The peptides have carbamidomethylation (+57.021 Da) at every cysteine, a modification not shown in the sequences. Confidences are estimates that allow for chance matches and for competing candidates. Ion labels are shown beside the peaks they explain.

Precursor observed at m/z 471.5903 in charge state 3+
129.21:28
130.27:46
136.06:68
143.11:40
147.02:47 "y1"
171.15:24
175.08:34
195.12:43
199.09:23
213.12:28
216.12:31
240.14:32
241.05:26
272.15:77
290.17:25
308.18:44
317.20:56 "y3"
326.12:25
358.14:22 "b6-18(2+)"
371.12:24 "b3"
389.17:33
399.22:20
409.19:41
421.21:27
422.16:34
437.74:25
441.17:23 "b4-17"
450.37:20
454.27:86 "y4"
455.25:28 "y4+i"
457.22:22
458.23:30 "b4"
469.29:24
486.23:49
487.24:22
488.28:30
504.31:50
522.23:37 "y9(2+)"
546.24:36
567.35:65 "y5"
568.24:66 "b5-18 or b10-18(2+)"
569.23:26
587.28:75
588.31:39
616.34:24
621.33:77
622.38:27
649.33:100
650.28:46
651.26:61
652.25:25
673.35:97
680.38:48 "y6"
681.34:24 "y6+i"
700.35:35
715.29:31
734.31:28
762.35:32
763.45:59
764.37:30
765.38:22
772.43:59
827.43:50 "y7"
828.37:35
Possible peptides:
#1 QEISQM[+15.9949]LLHGIK [firm]
Elemental formula: C61H105N17O19S
Error: -0.2 ppm
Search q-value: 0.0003
Species: Trichodesmium erythraeum
Observed mass: 1411.749 Da

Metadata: The biological material was derived from Trichodesmium erythraeum IMS101. Experimental condition: strain: IMS101. Digestion of the proteins employed trypsin. Spectra from Orbitrap Fusion. Fragments were measured at unit resolution, so match them within 0.5 m/z.